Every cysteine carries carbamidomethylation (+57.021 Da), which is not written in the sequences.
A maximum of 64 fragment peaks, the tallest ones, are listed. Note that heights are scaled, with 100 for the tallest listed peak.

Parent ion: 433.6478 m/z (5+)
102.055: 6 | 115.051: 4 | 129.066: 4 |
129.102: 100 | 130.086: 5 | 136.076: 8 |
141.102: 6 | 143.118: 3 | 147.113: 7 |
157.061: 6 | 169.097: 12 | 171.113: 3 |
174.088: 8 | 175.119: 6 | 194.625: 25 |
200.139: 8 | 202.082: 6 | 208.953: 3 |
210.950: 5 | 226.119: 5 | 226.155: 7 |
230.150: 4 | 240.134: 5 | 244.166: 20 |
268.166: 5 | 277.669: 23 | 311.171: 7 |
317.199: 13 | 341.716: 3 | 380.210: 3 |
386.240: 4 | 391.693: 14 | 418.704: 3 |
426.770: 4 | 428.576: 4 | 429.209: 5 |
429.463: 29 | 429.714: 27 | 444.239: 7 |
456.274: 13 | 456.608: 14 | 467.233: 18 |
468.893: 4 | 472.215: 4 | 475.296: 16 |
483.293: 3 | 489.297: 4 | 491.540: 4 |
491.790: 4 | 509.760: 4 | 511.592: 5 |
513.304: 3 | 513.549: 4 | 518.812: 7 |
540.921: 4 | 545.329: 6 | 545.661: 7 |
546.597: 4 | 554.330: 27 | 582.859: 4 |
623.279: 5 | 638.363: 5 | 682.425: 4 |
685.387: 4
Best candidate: NSSNKPAVTTKSPAVKPAAAPK 99%
Modifications: none | Formula: C94H162N28O30 | Calculated monoisotopic mass: 2163.2012 Da | Organism: Homo sapiens | Observed mass: 2163.203 Da | Order not shown by the fragments: N1-S2, S3-K5, P6-A7, A14-V15, P17-A18
Labelled peaks: 129.102 y1-H2O; 554.330 y6; 277.669 y6^2+; 244.166 y2; 475.296 y10^2+; 456.608 y14^3+ M+1; 317.199 y10^3+; 456.274 y14^3+; 174.088 a2; 518.812 y11^2+; 545.661 y17^3+ M+1; 311.171 internal PAAA; 147.113 y1; 226.155 y2-H2O; 545.329 y17^3+; 202.082 b2; 268.166 internal PAV; 240.134 internal PAA; 130.086 y1-NH3; 426.770 y9^2+; 386.240 y4; 682.425 y7; 489.297 y15^3+; 582.859 y12^2+; 341.716 y7^2+

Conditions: The sample was sourced from Homo sapiens. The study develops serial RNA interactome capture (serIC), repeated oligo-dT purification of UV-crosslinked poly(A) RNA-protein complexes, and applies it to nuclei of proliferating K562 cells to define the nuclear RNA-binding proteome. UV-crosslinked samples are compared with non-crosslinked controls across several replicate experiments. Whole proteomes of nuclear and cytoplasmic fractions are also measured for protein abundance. Sample details: strain: K562; material: nuclear fraction; extract: total protein; method: nanoLC-MS/MS Q Exactive Plus, data-dependent. Protein cleavage by trypsin. Which fragmentation method? HCD.